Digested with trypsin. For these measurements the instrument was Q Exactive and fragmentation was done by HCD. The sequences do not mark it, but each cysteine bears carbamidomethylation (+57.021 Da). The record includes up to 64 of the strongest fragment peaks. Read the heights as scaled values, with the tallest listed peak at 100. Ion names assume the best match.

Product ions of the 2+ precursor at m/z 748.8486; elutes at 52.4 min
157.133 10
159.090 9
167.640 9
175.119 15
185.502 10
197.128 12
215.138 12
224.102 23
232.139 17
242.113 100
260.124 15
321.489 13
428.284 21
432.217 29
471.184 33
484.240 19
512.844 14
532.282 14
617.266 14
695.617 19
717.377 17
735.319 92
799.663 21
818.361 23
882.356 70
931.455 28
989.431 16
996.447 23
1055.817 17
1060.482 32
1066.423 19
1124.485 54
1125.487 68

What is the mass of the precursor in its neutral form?
(m/z − 1.00728) × 2 = 1495.683 Da.

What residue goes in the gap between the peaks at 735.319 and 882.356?
The separation is 147.037, consistent with methionine (M) with oxidation at residue mass 147.035.

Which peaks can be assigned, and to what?
175.119 -> y1 +R | 232.139 -> y2 +G | 432.217 -> y4 +AE | 735.319 -> y7 +STD | 882.356 -> y8 +M(ox) | 1124.485 -> y10 +EI | 260.124 -> b3 +GTT | 818.361 -> y8-CH4SO | 1060.482 -> y10-CH4SO | 242.113 -> b3-H2O | 484.240 -> b5-H2O | 197.128 -> int TI-H2O | 215.138 -> int TI | 1125.487 -> y10 isotope

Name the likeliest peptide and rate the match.
GTTIEIM(ox)STDAEGR
Reliability: high

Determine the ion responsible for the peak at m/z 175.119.
The signal at m/z 175.119 corresponds to y1, namely the last residue (R), charge 1+.

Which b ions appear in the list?
b3.

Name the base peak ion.
The signal at m/z 242.113 is annotated b3-H2O: the first 3 residues (GTT), charge 1+ after loss of water.

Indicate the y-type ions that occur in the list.
y1, y2, y4, y7, y8 and y10.